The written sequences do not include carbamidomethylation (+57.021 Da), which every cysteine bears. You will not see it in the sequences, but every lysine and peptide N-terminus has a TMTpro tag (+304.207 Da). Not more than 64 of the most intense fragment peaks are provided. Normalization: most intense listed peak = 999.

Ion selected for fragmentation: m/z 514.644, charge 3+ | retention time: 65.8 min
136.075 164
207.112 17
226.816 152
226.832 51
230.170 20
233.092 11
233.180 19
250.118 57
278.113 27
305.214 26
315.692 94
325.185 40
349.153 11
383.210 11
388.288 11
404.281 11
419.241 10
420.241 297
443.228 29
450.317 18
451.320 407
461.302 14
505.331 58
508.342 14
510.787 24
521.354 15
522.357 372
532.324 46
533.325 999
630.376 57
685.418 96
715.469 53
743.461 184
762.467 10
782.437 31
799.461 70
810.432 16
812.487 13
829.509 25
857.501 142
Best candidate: DLPINYAK
Match probability: 75%
Also possible: DIPINYAK - 20%
I/L variants: identical fragment masses.
Precursor neutral mass: 1540.910 Da
Annotation (best match):
Y immonium 136.075
int. NY-CO 250.118
int. NY 278.113
tag ion 305.214
int. PIN 325.185
int. NYA 349.153
b1 420.241
y1 451.320
a2 505.331
y2 522.357
b2 533.325
b3 630.376
y3 685.418
a4 715.469
b4 743.461
y4-NH3 782.437
y4 799.461
a5 829.509
b5 857.501

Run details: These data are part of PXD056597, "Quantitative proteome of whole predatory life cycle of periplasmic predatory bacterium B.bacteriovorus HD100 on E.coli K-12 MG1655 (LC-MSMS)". Species sampled: Bdellovibrio bacteriovorus HD100. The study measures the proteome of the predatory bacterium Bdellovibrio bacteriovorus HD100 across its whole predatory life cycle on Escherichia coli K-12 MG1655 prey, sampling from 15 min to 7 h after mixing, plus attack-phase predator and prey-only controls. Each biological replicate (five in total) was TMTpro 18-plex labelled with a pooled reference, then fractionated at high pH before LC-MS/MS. Sample details: strain: HD100 and K-12 MG1655; material: cell pellet; genotype: wild type; medium: Ca/HEPES buffer. Digestion of the proteins employed trypsin. MS/MS acquired on Orbitrap Fusion Lumos.